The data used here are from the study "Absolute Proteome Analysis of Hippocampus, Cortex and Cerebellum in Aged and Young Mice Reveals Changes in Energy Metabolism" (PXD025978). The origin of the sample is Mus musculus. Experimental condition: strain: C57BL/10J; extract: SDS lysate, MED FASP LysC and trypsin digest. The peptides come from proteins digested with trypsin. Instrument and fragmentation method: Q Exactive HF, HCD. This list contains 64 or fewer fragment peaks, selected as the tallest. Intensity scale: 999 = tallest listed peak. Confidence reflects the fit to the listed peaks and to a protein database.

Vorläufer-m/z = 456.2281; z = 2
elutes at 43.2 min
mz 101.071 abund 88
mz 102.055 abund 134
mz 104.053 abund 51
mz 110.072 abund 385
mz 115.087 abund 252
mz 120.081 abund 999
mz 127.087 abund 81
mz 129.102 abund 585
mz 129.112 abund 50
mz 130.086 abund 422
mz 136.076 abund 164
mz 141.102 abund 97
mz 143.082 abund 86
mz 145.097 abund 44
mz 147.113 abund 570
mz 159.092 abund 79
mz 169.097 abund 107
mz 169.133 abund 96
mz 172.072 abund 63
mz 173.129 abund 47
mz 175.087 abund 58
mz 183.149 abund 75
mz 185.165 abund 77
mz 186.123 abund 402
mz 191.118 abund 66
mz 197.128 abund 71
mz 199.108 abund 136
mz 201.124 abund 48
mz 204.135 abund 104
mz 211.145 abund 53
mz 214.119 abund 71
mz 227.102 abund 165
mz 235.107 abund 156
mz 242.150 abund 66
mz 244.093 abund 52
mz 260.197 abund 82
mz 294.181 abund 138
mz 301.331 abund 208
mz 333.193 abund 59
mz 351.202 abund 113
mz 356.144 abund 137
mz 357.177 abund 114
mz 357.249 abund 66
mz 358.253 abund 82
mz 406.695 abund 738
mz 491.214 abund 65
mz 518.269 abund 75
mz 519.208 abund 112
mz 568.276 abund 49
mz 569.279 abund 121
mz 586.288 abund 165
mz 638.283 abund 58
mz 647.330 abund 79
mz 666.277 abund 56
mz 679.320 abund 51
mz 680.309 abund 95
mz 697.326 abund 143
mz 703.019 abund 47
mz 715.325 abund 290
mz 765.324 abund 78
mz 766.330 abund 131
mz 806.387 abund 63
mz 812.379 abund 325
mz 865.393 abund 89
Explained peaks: 147.113 is y1 | 294.181 is y2 | 586.288 is y4 | 715.325 is y5 | 812.379 is y6 | 406.695 is y6²⁺ | 197.128 is b2 | 129.102 is y1-H2O | 130.086 is y1-NH3 | 568.276 is y4-H2O | 697.326 is y5-H2O | 169.133 is a2 | 199.108 is PE-CO internal | 227.102 is PE internal | 356.144 is PEE internal | 519.208 is PEEY internal | 666.277 is PEEYF internal | 102.055 is imm. E | 120.081 is imm. F | 136.076 is imm. Y
Match: VPEEYFK
Probability correct: 95%
Mods: none
Molecular formula: C44H62N8O13
Calculated mass: 910.4436 Da
Precursor error: -2.2 ppm
Matched intensity: 56%
Protein: Cyclin-Y-like protein 1 (Ccnyl1, D3YUJ3)
Protein's organism: Mus musculus